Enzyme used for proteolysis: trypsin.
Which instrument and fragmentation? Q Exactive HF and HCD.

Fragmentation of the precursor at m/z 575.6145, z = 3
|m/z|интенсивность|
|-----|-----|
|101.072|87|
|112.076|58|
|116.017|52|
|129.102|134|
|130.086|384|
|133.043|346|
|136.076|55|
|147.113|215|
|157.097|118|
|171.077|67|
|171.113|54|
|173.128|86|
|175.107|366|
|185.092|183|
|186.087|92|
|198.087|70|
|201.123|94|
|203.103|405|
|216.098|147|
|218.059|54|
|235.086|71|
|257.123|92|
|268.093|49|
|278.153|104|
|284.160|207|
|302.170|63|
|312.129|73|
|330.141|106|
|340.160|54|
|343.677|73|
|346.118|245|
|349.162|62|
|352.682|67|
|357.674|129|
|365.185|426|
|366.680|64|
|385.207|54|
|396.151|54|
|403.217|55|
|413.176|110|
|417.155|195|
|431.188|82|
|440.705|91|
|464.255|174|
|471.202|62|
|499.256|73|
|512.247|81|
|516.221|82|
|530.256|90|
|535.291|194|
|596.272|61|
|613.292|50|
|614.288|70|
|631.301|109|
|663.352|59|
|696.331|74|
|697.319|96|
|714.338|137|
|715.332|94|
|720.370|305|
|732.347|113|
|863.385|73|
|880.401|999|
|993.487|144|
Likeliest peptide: TTVTNNTIC[Carbamidomethyl]GQAVSMK
How sure: very strong, 99%
Theoretical neutral mass: 1723.8233 Da; Explained intensity: 80%; Neutral mass: 1723.822 Da; Peptide ends: one end was not made by the enzyme; Residues the ladder does not order: none
Labelled peaks:
880.401 → y8
365.185 → y3
203.103 → b2
130.086 → y1-NH3
175.107 → a2
133.043 → imm. C(cam)
720.370 → y7
346.118 → int(C[Carbamidomethyl]GQ)
147.113 → y1
284.160 → b3-H2O
417.155 → int(C[Carbamidomethyl]GQA)
535.291 → y5
185.092 → b2-H2O
464.255 → y4
216.098 → int(TN)
993.487 → y9
714.338 → b7-H2O
129.102 → y1-H2O
732.347 → b7
631.301 → b6
330.141 → int(TNN)
278.153 → y2
715.332 → b7-NH3
201.123 → int(TV)
186.087 → int(GQ)
257.123 → int(GQA)
440.705 → y8 2+
101.072 → imm. Q
173.128 → int(TV-CO)
431.188 → int(TNNT)
499.256 → b5-H2O
312.129 → int(TNN-H2O)
198.087 → int(TN-H2O)
302.170 → b3
663.352 → y6
403.217 → b4
218.059 → int(C[Carbamidomethyl]G)
385.207 → b4-H2O
171.113 → int(AV)
613.292 → b6-H2O